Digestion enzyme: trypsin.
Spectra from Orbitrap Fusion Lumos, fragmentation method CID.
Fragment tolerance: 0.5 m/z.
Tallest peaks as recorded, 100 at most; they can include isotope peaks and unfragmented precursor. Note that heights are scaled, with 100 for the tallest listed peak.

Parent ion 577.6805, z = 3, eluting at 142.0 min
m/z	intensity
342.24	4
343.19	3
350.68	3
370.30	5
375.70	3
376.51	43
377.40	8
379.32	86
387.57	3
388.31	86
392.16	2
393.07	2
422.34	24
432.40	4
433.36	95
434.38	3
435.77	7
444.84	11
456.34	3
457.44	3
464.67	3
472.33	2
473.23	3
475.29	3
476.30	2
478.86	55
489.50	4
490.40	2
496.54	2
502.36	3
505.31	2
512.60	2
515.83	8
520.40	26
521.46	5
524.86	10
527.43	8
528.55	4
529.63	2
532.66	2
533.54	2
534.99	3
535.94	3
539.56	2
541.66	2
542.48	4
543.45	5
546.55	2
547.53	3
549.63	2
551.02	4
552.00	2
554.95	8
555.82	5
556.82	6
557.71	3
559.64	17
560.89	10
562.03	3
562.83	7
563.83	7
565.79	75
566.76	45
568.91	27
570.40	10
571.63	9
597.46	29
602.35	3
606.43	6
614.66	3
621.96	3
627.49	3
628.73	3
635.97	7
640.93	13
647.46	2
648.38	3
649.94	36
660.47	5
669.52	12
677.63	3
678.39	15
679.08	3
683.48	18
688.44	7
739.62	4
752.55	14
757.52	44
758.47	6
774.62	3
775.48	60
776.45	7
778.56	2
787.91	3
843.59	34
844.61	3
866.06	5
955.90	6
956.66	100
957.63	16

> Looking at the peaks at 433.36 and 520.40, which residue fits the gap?
The residue matching the gap of 87.04 is serine (S), residue mass 87.03.

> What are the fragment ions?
[(376.51, "y1 +K(tmt)"), (433.36, "y2 +G"), (520.40, "y3 +S"), (775.48, "y6 +PTG"), (388.31, "y6++"), (444.84, "y7++ +L"), (524.86, "y8++ +C(cam)"), (570.40, "b3 +(tmt)-NII"), (683.48, "b4 +I"), (843.59, "b5 +C(cam)"), (422.34, "b5++"), (956.66, "b6 +L"), (478.86, "b6++"), (649.94, "b10++"), (515.83, "y8-H2O++"), (568.91, "b8-H2O++"), (597.46, "b9-H2O++"), (640.93, "b10-H2O++"), (669.52, "b11-H2O++"), (542.48, "a3"), (678.39, "y5 or b11++"), (377.40, "y1 13C"), (434.38, "y2 13C"), (521.46, "y3 13C"), (776.45, "y6 13C"), (844.61, "b5 13C"), (957.63, "b6 13C")]

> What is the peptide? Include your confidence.
(tmt)-NIIIC(cam)LPTGSGK(tmt) (prob. 99%)